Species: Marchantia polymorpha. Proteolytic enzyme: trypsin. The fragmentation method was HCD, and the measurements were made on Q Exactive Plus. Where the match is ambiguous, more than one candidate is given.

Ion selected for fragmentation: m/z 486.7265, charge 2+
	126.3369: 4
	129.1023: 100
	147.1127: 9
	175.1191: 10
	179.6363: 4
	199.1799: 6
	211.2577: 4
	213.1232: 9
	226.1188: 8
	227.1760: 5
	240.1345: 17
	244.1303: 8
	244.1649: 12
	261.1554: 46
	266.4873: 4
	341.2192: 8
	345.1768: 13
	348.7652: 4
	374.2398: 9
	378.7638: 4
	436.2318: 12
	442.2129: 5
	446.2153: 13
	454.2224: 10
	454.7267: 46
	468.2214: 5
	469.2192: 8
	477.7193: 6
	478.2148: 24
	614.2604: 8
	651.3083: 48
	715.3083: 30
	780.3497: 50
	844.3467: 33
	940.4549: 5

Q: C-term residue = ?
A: That is arginine (R).

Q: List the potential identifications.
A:
  KETEYM[Oxidation]R (99%)

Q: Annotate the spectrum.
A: y6-CH4SO = 780.3497; y5-CH4SO = 651.3083; parent-CH4SO^2 = 454.7267; y6 = 844.3467; y5 = 715.3083; parent-NH3^2 = 478.2148; b2-H2O = 240.1345; y1 = 175.1191; y4 = 614.2604; parent-H2O^2 = 477.7193

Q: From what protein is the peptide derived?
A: non-specific serine/threonine protein kinase (AXG93_3789s1190, A0A176WDR0), residues 208 to 214 (shared; other genes: 3).

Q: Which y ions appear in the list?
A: y1, y4, y5 and y6.

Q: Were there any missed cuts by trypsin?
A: 1 missed, following K1.

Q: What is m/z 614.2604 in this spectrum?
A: The peak at m/z 614.2604 belongs to y4, i.e. the last 4 residues (EYMR), charge 1+.